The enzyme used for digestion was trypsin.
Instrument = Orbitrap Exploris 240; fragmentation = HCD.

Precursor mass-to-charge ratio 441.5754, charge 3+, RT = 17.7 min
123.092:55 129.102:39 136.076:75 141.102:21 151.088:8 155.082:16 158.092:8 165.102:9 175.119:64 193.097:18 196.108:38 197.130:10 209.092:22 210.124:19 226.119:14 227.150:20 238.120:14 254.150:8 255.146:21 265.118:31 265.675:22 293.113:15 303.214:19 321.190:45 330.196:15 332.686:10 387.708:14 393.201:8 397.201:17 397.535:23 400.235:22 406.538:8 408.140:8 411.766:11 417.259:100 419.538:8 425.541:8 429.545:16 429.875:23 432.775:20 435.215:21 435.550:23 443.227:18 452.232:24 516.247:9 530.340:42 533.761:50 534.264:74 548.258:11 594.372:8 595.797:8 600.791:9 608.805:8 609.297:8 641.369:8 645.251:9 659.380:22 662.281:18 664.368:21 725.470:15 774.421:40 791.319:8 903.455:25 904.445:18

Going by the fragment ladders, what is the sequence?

The 3+ precursor ion, m/z 441.5754, has neutral mass 1321.704 Da.

Start at 19.018 (water plus a proton) and follow the y series from the C-terminus:
y1 175.119: +156.101 = R
y2 303.214: +128.095 = K
y3 417.259: +114.045 = N
y4 530.340: +113.081 = L/I
y5 659.380: +129.040 = E
y6 774.421: +115.041 = D
y7 903.455: +129.034 = E
Last y ion to MH+: 419.26 = residues left unassigned

From these steps alone: [gap 419.26]EDELNKR. Mass does not tell L from I, so L stands for either.

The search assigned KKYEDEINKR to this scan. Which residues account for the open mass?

- KKY: calculated 419.253, observed 419.26
Peptide mass: 1321.699 Da (calculated).

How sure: confident, 99%
Annotation: [(417.26, "y3+"), (136.08, "Y immonium"), (175.12, "y1+"), (533.76, "y8++"), (321.19, "y5-H2O++"), (530.34, "y4+"), (774.42, "y6+"), (129.10, "b2++"), (265.12, "int YE-CO"), (903.46, "y7+"), (452.23, "y7++"), (265.68, "y4++"), (659.38, "y5+"), (400.24, "y3-NH3+"), (303.21, "y2+"), (443.23, "y7-H2O++"), (293.11, "int YE"), (330.20, "y5++"), (387.71, "y6++"), (408.14, "int YED"), (641.37, "y5-H2O+"), (158.09, "y1-NH3+")]